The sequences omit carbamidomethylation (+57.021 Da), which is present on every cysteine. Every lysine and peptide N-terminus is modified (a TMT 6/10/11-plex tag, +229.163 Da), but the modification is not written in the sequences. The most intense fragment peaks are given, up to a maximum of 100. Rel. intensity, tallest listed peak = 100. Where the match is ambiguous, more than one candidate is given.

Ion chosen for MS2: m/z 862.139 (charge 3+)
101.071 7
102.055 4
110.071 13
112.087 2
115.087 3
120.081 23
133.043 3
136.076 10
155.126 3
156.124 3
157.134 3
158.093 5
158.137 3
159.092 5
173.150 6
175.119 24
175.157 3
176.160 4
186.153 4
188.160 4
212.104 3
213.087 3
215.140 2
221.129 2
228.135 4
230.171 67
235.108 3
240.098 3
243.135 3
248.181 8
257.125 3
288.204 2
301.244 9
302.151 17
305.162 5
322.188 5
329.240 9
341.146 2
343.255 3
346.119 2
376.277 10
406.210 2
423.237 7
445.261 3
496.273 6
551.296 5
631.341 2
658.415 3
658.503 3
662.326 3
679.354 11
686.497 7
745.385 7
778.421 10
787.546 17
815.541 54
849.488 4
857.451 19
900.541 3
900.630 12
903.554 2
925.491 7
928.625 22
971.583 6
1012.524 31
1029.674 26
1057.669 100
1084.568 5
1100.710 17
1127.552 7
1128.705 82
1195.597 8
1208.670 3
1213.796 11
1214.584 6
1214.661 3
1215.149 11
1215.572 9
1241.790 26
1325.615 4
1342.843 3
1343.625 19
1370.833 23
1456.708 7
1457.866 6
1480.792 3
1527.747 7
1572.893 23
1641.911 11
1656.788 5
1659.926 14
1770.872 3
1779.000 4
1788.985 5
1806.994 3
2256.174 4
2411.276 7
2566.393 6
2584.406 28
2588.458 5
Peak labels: 175.119 is y1+ +R, 322.188 is y2+ +F, 423.237 is y3+ +T, 551.296 is y4+ +Q, 679.354 is y5+ +Q, 778.421 is y6+ +V, 925.491 is y7+ +F, 1012.524 is y8+ +S, 1127.552 is y9+ +D, 1214.584 is y10+ +S, 1343.625 is y11+ +E, 1456.708 is y12+ +I, 1527.747 is y13+ +A, 1656.788 is y14+ +E, 2256.174 is y17+ +KEI, 329.240 is b1+ +V, 686.497 is b2+ +K, 815.541 is b3+ +E, 928.625 is b4+ +I, 1057.669 is b5+ +E, 1128.705 is b6+ +A, 1241.790 is b7+ +I, 1370.833 is b8+ +E, 1457.866 is b9+ +S, 1572.893 is b10+ +D, 1659.926 is b11+ +S, 1806.994 is b12+ +F, 158.093 is y1-NH3+, 305.162 is y2-NH3+, 406.210 is y3-NH3+, 662.326 is y5-NH3+, 1325.615 is y11-H2O+, 1641.911 is b11-H2O+, 1788.985 is b12-H2O+, 301.244 is a1+, 658.503 is a2+, 787.546 is a3+, 900.630 is a4+, 1029.674 is a5+, 1100.710 is a6+, 1213.796 is a7+, 1342.843 is a8+, 1779.000 is a12+, 2584.406 is parent+, 215.140 is int. EI-CO, 228.135 is int. VQ, 235.108 is int. SF, 243.135 is int. EI, 257.125 is int. QQ, 101.071 is immonium Q, 102.055 is immonium E, 112.087 is immonium R-NH3, 120.081 is immonium F, 230.171 is cleaved tag
Shortlist:
- VKEIEAIESDSFVQQTFR - 99%
Calculated mass: 2583.3950 Da
Observed mass: 2583.395 Da

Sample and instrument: Origin (species): Homo sapiens. Recorded for this sample: strain: iPSC line with NKX2-1 GFP and SFTPC tdTomato reporters; material: iPSC-derived alveolar epithelial type 2 cells; genotype: doxycycline-inducible KRAS G12D in AAVS1; extract: whole proteome; tmt mix: doxycycline vs vehicle. The digesting enzyme was trypsin. MS used: Q Exactive HF-X. Peaks come from MaxQuant's processed lists, in which most multiply charged fragments are given as 1+.